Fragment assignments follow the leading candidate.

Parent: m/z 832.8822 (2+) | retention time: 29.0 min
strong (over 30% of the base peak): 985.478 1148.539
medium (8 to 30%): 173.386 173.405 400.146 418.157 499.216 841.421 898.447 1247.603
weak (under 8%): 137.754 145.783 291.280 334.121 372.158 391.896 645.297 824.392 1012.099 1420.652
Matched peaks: 645.297 is y5, 841.421 is y7 +PV, 898.447 is y8 +G, 985.478 is y9 +S, 1148.539 is y10 +Y, 1247.603 is y11 +V, 418.157 is b4, 824.392 is y7-17, 400.146 is b4-18, 499.216 is b5-18
Top candidate: DSNTVYSGPVYYSGR
Confidence in the match: 90%
Elemental formula: C73H105N19O26
Error: +1.2 ppm
Intensity explained: 81%
Backbone bonds with an ion: 6 of 14
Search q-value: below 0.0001
Protein: Pseudomonalisin (pcp3, A0A0D8FWC4)
Protein positions: 639-653
Taxon: Ferrimicrobium acidiphilum
Termini: one end was not made by the enzyme

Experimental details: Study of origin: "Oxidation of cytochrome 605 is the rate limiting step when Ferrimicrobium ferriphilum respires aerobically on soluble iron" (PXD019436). Species of origin: Ferrimicrobium acidiphilum DSM 19497. Conditions of this sample: run type: fraction series; strain: DSM 19497; material: cells; fraction: basic reverse phase fraction 07. Protein digestion was performed with trypsin. The mass spectrometer used was Orbitrap Fusion, with HCD as the fragmentation method.